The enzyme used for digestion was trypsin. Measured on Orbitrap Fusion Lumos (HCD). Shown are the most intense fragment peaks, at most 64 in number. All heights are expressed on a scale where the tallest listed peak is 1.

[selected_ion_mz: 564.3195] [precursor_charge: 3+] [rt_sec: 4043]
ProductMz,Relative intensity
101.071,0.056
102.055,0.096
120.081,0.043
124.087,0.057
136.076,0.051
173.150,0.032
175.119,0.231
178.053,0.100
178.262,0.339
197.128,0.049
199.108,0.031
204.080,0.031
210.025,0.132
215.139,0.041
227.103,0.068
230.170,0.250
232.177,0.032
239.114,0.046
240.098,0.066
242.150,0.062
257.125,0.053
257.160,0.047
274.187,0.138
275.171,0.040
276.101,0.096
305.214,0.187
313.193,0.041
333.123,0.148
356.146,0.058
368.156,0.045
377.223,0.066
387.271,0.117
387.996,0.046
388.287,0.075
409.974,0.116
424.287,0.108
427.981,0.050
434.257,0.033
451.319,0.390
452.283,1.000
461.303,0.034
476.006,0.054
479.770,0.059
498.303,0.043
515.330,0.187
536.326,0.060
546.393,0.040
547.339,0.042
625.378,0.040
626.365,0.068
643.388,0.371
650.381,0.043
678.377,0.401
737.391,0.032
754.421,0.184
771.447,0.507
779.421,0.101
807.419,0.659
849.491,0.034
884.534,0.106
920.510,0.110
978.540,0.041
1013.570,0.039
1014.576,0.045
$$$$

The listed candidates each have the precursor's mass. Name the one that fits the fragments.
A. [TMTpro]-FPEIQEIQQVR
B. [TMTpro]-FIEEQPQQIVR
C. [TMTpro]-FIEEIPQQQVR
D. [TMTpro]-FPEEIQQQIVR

Choice D ([TMTpro]-FPEEIQQQIVR). Matched b and y fragment ions: 6 for A, 6 for B, 3 for C and 12 for D.

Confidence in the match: 99%
Peak assignments: 101.071 -> imm. Q, 102.055 -> imm. E, 120.081 -> imm. F, 175.119 -> y1, 199.108 -> internal-PE-28, 227.103 -> internal-PE, 242.150 -> internal-IQ, 257.125 -> internal-QQ, 257.160 -> y2-17, 274.187 -> y2, 305.214 -> intact tag, 356.146 -> internal-PEE, 387.271 -> y3, 424.287 -> a1, 434.257 -> y7-17^2+, 452.283 -> b1, 498.303 -> y4-17, 515.330 -> y4, 626.365 -> y5-17, 643.388 -> y5, 650.381 -> a3, 678.377 -> b3, 754.421 -> y6-17, 771.447 -> y6, 779.421 -> a4, 807.419 -> b4, 884.534 -> y7, 920.510 -> b5, 1013.570 -> y8, 1014.576 -> y8 13C